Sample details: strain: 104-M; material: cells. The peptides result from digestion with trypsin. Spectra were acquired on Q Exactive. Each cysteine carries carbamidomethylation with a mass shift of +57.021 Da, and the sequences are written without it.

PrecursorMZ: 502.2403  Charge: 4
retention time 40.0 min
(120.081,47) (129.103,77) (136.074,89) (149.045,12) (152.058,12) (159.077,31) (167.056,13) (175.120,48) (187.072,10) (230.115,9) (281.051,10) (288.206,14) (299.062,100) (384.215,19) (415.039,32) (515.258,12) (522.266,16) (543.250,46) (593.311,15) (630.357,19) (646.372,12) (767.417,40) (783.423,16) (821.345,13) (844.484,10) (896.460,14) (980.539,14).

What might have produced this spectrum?
ARGEEYDAAFEHENVIR
How sure: 99%

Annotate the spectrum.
[(120.081, "imm(F)"), (136.074, "imm(Y)"), (159.077, "internal GE-CO"), (175.120, "y1"), (187.072, "internal GE"), (288.206, "y2"), (384.215, "y6(2+)"), (515.258, "a5"), (522.266, "y8(2+)"), (543.250, "b5"), (593.311, "y10(2+)"), (630.357, "y5"), (767.417, "y6"), (821.345, "b7"), (896.460, "y7")]